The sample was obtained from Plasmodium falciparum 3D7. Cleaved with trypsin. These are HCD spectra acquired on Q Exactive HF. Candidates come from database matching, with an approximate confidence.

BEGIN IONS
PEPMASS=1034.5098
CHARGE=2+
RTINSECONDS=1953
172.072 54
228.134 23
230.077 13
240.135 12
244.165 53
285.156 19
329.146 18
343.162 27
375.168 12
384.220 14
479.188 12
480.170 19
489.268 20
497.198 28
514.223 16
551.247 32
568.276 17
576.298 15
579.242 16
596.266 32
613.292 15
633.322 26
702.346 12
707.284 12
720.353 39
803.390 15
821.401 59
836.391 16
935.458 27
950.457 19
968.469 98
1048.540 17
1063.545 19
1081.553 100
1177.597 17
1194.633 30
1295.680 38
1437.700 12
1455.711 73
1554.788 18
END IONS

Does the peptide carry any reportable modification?
Yes, the peptide is modified: carbamidomethylation on C7.

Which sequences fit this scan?
GNLNDVC(cam)TIIFTSGSSGTPK
Certainty: 0.99

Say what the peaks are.
y(2) (244.165); y(5) (489.268); y(6) (576.298); y(7) (633.322); y(8) (720.353); y(9) (821.401); y(10) (968.469); y(11) (1081.553); y(12) (1194.633); y(13) (1295.680); y(14) (1455.711); y(15) (1554.788); b(2) (172.072); b(3) (285.156); b(5) (514.223); b(6) (613.292); y(4)-H2O (384.220); y(8)-H2O (702.346); y(9)-H2O (803.390); y(10)-H2O (950.457); y(11)-H2O (1063.545); y(14)-H2O (1437.700); b(5)-NH3 (497.198); b(6)-NH3 (596.266); internal NL (228.134); internal ND (230.077); internal NDV (329.146); internal LND (343.162); internal C(cam)TI (375.168)

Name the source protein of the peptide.
Acyl-CoA synthetase (PF3D7_1238800, Q8I535), residues 356 to 375.

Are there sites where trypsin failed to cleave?
None were missed.

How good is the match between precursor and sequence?
Theoretical m/z = 1034.5044, thus error = +5.2 ppm.

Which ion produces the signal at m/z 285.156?
The identity of the m/z 285.156 peak is b(3): the first 3 residues (GNL), charge 1+.